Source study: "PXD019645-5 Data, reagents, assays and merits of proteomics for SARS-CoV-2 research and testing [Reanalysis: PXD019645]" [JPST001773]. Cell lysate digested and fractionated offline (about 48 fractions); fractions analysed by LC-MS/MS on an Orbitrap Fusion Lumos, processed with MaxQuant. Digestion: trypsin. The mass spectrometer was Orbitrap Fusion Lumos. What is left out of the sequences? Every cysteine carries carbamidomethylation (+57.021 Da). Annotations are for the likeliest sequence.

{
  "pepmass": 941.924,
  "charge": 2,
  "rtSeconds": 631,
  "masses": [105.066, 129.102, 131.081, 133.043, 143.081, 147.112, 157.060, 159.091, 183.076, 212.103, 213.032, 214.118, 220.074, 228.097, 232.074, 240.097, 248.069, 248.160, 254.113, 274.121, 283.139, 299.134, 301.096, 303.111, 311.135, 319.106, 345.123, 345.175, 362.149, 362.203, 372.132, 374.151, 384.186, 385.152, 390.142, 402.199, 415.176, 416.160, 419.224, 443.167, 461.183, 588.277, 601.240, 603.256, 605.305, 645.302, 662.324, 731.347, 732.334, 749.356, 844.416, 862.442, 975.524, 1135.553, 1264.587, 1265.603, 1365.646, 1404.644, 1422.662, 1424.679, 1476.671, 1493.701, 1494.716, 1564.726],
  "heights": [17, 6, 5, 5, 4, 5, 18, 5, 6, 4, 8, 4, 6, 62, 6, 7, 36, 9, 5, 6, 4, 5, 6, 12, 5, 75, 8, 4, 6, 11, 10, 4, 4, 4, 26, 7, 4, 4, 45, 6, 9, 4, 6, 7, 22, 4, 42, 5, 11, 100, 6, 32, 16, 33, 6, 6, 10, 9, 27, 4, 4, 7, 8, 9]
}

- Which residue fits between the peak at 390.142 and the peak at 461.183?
  Delta = 71.041; match: alanine (A) (residue mass 71.037).

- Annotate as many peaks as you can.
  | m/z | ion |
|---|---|
| 129.102 | y(1)-H2O |
| 133.043 | C(cam) immonium |
| 143.081 | internal AA |
| 147.112 | y(1) |
| 159.091 | W immonium |
| 214.118 | internal AAA |
| 220.074 | a(2) |
| 232.074 | internal CA |
| 248.069 | b(2) |
| 248.160 | y(2) |
| 274.121 | internal CL |
| 301.096 | b(3)-H2O |
| 303.111 | internal CAA |
| 319.106 | b(3) |
| 345.175 | y(3)-NH3 |
| 362.149 | a(4) |
| 362.203 | y(3) |
| 372.132 | b(4)-H2O |
| 374.151 | internal CAAA |
| 390.142 | b(4) |
| 402.199 | y(4)-NH3 |
| 419.224 | y(4) |
| 443.167 | b(5)-H2O |
| 461.183 | b(5) |
| 588.277 | y(5)-NH3 |
| 601.240 | b(7)-H2O |
| 605.305 | y(5) |
| 645.302 | y(6)-NH3 |
| 662.324 | y(6) |
| 731.347 | y(7)-H2O |
| 732.334 | y(7)-NH3 |
| 749.356 | y(7) |
| 862.442 | y(8) |
| 975.524 | y(9) |
| 1135.553 | y(10) |
| 1264.587 | y(11) |
| 1365.646 | y(12) |
| 1404.644 | y(13)-H2O |
| 1422.662 | y(13) |
| 1476.671 | y(14)-NH3 |
| 1493.701 | y(14) |
| 1494.716 | y(14) isotope |
| 1564.726 | y(15) |

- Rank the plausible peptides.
  SCAAAGTECLISGWGNTK
Confidence: secure, 99%
Next best: none

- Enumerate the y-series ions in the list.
  y1, y2, y3, y4, y5, y6, y7, y8, y9, y10, y11, y12, y13, y14 and y15.

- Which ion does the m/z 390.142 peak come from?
  The identity of the m/z 390.142 peak is b(4): the first 4 residues (SCAA), charge 1+.